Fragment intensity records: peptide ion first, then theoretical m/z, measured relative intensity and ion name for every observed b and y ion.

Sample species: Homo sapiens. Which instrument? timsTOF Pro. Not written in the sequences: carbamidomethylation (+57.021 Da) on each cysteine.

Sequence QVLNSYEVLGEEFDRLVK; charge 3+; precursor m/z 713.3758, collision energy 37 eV
515.366,"98" y_4
518.277,"93" y_8++
542.293,"39" b_5
546.788,"83" y_9++
652.864,"52" y_11++
717.385,"49" y_12++
798.917,"70" y_13++
834.399,"82" b_7
842.433,"99" y_14++
899.455,"100" y_15++
906.504,"39" y_7
933.468,"55" b_8
955.997,"74" y_16++
1035.547,"75" y_8
1092.568,"41" y_9
1205.652,"34" y_10
1304.721,"50" y_11

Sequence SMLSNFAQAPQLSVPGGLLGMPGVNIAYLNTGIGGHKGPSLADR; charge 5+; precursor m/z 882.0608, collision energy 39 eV
332.164,"46" b_3
490.767,"64" y_9++
547.789,"51" y_11++
632.841,"62" y_13++
680.307,"54" b_6
683.365,"30" y_14++
715.373,"34" y_7
740.387,"100" y_15++
751.344,"42" b_7
796.929,"34" y_16++
878.460,"43" y_17++
879.403,"61" b_8
913.979,"73" y_18++
950.440,"22" b_9
980.527,"32" y_9
1027.542,"48" y_20++
1154.114,"47" y_23++
1175.551,"24" b_11
1207.654,"32" y_12
1219.634,"41" y_24++
1248.145,"15" y_25++
1466.777,"12" y_30++
1474.736,"30" b_14

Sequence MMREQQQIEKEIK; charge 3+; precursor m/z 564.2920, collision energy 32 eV
263.088,"64" b_2
517.334,"45" y_4
646.377,"72" y_5
676.291,"71" b_5
714.894,"100" y_11++
716.340,"55" b_11++
759.461,"65" y_6
887.520,"51" y_7
932.408,"32" b_7
1045.492,"53" b_8

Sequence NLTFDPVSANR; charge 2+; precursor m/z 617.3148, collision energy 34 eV
329.182,"64" b_3
447.231,"56" y_4
643.352,"52" y_6
758.379,"100" y_7
905.448,"36" y_8
1006.495,"43" y_9
1119.579,"73" y_10

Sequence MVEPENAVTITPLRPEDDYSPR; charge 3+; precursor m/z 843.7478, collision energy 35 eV
231.116,"74" b_2
360.159,"72" b_3
637.294,"43" y_5
700.297,"39" b_6
723.355,"98" y_12++
771.334,"36" b_7
779.897,"43" y_13++
830.420,"62" y_14++
870.403,"27" b_8
879.955,"9" y_15++
915.473,"66" y_16++
972.495,"62" y_17++
1085.542,"68" y_19++
1086.020,"100" b_19++
1150.064,"93" y_20++
1199.598,"52" y_21++
1395.719,"25" b_13

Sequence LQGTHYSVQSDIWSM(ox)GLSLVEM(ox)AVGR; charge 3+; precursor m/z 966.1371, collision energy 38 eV
232.140,"75" y_2
331.209,"54" y_3
402.246,"57" y_4
551.270,"52" b_10++
608.783,"62" b_11++
665.325,"33" b_12++
700.341,"60" b_6
784.384,"60" y_14++
875.399,"69" b_15++
898.440,"78" y_16++
903.909,"100" b_16++
941.956,"65" y_17++
1003.967,"85" b_18++
1014.500,"8" b_9
1055.519,"48" y_19++
1060.510,"63" b_19++
1101.532,"32" b_10
1329.643,"45" b_12
1333.135,"34" b_24++

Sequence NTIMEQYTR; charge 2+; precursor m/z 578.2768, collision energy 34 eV
276.167,"59" y_2
329.182,"70" b_3
567.289,"54" y_4
696.331,"97" y_5
827.372,"100" y_6
940.456,"46" y_7
1041.503,"61" y_8

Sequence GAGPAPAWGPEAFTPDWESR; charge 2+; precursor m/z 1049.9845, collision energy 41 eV
354.177,"100" b_5
391.194,"67" y_3
577.273,"94" y_4
708.346,"52" b_8
765.368,"57" b_9
789.353,"69" y_6
890.400,"40" y_7
1037.469,"69" y_8
1310.616,"87" b_14

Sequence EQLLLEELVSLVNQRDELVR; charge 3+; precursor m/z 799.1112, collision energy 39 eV
371.193,"31" b_3
484.277,"36" b_4
515.275,"58" y_8++
564.810,"51" y_9++
664.868,"33" y_11++
714.402,"5" y_12++
726.403,"41" b_6
770.944,"48" y_13++
835.465,"75" y_14++
899.987,"100" y_15++
956.529,"40" y_16++
1013.071,"60" y_17++
1154.630,"5" b_10

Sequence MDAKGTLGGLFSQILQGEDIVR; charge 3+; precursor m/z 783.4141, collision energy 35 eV
408.714,"100" y_7++
472.747,"79" b_10++
502.298,"41" y_4
503.228,"49" b_5
546.281,"71" b_11++
589.797,"63" b_12++
604.276,"31" b_6
631.341,"33" y_5
653.827,"61" b_13++
688.362,"67" y_6
702.878,"22" y_12++
710.369,"61" b_14++
717.360,"49" b_7
766.911,"42" b_15++
774.381,"47" b_8
816.421,"42" y_7
816.441,"40" y_15++
830.940,"61" b_16++
831.403,"31" b_9
929.505,"61" y_8
944.487,"72" b_10
1042.589,"23" y_9
1091.555,"35" b_11
1170.648,"37" y_10

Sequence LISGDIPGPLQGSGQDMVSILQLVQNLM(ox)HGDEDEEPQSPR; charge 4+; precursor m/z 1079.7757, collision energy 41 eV
486.256,"69" b_5
487.262,"40" y_4
599.340,"94" b_6
696.393,"97" b_7
713.358,"52" y_6
828.352,"100" y_14++
885.373,"10" y_15++
957.427,"37" y_8
998.937,"59" y_17++
1055.479,"82" y_18++
1119.508,"91" y_19++
1176.050,"85" y_20++
1276.108,"31" y_22++

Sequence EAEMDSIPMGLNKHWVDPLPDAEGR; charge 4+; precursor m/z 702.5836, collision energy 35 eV
432.220,"100" y_4
547.247,"93" y_5
644.300,"48" y_6
663.229,"83" b_6
757.384,"16" y_7
760.386,"59" y_13++
854.437,"60" y_8
969.464,"59" y_9
1016.507,"69" y_18++
1068.532,"70" y_10
1082.514,"67" b_19++
1254.611,"50" y_11

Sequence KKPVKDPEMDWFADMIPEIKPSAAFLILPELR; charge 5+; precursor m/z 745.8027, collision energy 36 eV
257.197,"41" b_2
257.653,"59" y_4++
288.203,"6" y_2
417.246,"34" y_3
514.298,"100" y_4
581.413,"48" b_5
627.382,"65" y_5
663.893,"47" y_12++
677.845,"36" b_11++
696.440,"64" b_6
727.940,"41" y_13++
740.466,"42" y_6
751.379,"54" b_12++
786.898,"48" b_13++
844.411,"63" b_14++
853.551,"7" y_7
897.530,"74" y_16++
909.931,"55" b_15++
966.473,"63" b_16++
1000.619,"31" y_8
1053.576,"15" b_9
1071.656,"32" y_9

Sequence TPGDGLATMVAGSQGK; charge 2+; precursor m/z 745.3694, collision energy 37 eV
332.193,"34" y_3
371.156,"69" b_4
419.225,"30" y_4
476.246,"52" y_5
541.262,"72" b_6
547.283,"55" y_6
612.299,"7" b_7
646.352,"48" y_7
713.346,"16" b_8
777.392,"100" y_8
844.387,"42" b_9
949.477,"45" y_10
1062.561,"37" y_11
1119.583,"35" y_12